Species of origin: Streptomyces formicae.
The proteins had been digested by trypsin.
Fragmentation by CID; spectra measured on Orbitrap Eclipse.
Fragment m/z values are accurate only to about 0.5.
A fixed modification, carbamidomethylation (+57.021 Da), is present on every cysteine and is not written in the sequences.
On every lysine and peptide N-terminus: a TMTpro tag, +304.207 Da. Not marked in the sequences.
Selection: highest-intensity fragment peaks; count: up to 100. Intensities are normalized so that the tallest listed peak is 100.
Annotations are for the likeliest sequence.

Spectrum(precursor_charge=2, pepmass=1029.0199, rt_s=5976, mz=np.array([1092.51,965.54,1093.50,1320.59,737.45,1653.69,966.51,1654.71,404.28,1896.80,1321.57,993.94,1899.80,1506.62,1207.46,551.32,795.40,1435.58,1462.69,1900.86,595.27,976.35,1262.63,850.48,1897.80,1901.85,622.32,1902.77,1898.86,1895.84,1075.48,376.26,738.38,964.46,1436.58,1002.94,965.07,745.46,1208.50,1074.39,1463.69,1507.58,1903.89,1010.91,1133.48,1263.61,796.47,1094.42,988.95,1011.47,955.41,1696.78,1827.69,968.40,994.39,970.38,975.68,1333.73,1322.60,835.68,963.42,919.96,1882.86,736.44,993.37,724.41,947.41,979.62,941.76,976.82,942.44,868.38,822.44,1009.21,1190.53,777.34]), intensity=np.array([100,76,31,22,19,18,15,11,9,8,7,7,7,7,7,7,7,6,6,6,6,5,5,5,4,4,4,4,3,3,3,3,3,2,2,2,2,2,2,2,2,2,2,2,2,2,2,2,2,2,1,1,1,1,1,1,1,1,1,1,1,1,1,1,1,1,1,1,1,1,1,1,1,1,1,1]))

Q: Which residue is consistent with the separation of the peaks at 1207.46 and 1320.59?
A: Difference 113.13, in line with leucine or isoleucine (L/I) (residue mass 113.08).

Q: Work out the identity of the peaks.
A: 1092.51: y9; 965.54: b6; 1093.50: y9+i; 1320.59: y11; 737.45: b4; 1653.69: y14; 966.51: b6+i; 1654.71: y14+i; 404.28: b1; 1321.57: y11+i; 1506.62: y13; 1207.46: y10; 551.32: b2; 795.40: y6; 1435.58: y12; 1462.69: b11; 595.27: y4; 1262.63: b9; 850.48: b5; 622.32: b3; 1075.48: y9-17; 376.26: a1; 738.38: b4+i; 1436.58: y12+i; 1208.50: y10+i; 1463.69: b11+i; 1507.58: y13+i; 1263.61: b9+i; 796.47: y6+i; 1696.78: b13; 1882.86: b14

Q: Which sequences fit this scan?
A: VFADLDPAEAESFWR
Conf.: firm, 99%
Runners-up: none

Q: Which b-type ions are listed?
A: b1, b2, b3, b4, b5, b6, b9, b11, b13 and b14.